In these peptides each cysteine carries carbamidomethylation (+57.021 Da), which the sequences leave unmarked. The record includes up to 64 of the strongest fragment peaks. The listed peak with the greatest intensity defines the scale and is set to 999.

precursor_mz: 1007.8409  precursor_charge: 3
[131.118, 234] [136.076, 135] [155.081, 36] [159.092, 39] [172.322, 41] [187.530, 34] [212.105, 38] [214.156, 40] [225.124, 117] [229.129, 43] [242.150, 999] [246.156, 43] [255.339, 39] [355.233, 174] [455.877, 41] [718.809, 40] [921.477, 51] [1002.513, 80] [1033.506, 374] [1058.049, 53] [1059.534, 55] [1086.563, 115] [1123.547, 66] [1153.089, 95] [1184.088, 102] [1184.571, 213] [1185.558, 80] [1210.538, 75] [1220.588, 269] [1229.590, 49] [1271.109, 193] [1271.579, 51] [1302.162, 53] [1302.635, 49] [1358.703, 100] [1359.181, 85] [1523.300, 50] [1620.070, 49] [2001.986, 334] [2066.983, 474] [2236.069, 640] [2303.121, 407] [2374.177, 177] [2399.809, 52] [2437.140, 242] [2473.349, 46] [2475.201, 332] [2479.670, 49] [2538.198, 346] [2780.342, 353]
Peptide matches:
1) LQLQTAMGLPLGFRQEDISM(ox)SGASVEAR, 90%
Mods: oxidation on M20
Error: -1.7 ppm
Bonds covered: 7 of 27
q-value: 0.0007
Protein match: 3-methylcrotonyl-CoA carboxylase, putative (Tb08.10K10.840, Q57YQ4)
Location: 327-354
Species: Trypanosoma brucei
Order not fixed by the main ion series: L1-Q2, Q4-A6, G8-L9, P10-D17, I18-E26, A27-R28
Ions assigned:
246.156: y2
1123.547: y11
1033.506: y19++
2236.069: y21
1184.088: y22++
2780.342: y26
242.150: b2
355.233: b3
229.129: y2-NH3
2001.986: y19-CH4SO
2374.177: y23-CH4SO
225.124: b2-NH3
214.156: a2

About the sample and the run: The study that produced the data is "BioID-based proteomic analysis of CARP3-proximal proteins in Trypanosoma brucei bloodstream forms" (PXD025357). The specimen is from Trypanosoma brucei. The proteins were cleaved with trypsin. Instrument used: Q Exactive. The peak lists were processed by MaxQuant, which moves fragments of known charge to their 1+ m/z.